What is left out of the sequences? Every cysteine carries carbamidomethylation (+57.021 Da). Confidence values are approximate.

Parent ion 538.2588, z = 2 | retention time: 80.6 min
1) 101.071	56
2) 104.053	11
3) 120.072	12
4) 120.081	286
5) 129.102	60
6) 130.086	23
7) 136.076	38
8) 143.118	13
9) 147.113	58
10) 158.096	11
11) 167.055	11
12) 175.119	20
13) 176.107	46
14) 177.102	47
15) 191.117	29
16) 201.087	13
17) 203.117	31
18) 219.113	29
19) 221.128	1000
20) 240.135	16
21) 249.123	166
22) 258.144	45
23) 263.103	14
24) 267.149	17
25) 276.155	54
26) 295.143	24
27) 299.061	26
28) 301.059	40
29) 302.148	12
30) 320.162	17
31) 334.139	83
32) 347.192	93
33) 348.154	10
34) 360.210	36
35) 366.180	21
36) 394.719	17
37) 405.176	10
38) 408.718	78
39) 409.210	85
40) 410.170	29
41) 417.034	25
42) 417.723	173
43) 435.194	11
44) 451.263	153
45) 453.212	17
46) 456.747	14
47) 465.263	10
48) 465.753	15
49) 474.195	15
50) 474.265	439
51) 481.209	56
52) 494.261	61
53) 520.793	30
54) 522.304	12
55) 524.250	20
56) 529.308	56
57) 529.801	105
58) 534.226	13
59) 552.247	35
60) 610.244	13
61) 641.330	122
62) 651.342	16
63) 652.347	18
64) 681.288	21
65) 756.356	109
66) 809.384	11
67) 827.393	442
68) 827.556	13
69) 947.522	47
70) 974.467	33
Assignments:
ion	m/z
a2	221.128
y7	827.393
imm(F)	120.081
b2	249.123
y5	641.330
y6	756.356
y3	347.192
internal FAD	334.139
y4	494.261
y1-H2O	129.102
y1	147.113
internal FADF	481.209
y2	276.155
y2-H2O	258.144
y8	974.467
internal FA-CO	191.117
internal FA	219.113
internal DFF	410.170
internal FF	295.143
y1-NH3	130.086
internal FFA	366.180
internal FF-CO	267.149
b3	320.162
internal DF	263.103
internal AE	201.087
b3-H2O	302.148
y7-H2O	809.384
internal FAE	348.154
Candidate sequences:
* TFADFFAEK [99%]
Modified residues: none; Chemical formula: C52H70N10O15; Theoretical neutral mass: 1074.5022 Da; Error: +0.8 ppm; Intensity explained: 61%; Neutral mass: 1074.503 Da

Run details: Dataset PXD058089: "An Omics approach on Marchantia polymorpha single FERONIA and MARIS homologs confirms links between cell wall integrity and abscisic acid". In terms of species, the sample is from Marchantia polymorpha. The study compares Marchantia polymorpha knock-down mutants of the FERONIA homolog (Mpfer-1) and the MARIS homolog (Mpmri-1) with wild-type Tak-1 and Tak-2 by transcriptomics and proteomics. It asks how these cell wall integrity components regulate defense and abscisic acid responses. Recorded for this sample: run type: fraction series; material: thallus with rhizoids; pooled conditions: Tak-1, Tak-2, Mpfer-1, Mpmri-1; extract: strong cation exchange fractionation; fraction: SCX fraction 7. Digested with trypsin. Instrument and fragmentation method: Q Exactive Plus, HCD.